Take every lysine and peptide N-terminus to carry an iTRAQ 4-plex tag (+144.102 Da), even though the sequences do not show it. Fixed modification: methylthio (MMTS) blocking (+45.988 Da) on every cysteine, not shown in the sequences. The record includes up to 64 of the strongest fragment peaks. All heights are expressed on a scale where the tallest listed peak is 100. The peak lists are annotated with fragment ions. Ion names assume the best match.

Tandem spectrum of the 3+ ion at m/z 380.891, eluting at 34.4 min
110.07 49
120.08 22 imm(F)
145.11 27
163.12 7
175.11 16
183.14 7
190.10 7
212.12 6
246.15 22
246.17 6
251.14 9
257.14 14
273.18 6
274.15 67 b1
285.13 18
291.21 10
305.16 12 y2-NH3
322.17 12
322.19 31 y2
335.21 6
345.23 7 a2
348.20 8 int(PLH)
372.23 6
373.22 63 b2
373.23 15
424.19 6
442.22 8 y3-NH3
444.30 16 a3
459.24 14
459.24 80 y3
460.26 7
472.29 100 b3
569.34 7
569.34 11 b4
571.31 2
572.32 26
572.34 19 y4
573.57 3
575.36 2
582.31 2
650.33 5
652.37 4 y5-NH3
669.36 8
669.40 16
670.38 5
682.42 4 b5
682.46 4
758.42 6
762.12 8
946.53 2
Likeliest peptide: EVVPLHFR, near certain
Molecular formula: C51[13C]3H85N14[15N]O12 | Calculated mass: 1139.6573 Da | Share of listed intensity explained: 55% | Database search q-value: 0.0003 | Measured neutral mass: 1139.651 Da | Order not shown by the fragments: F7-R8

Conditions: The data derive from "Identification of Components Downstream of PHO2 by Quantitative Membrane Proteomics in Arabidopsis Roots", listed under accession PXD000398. The sample analysed here came from Arabidopsis thaliana. Experimental condition: material: root; fraction: SCX fraction 48. Proteins were digested with trypsin. The instrument was TripleTOF 5600.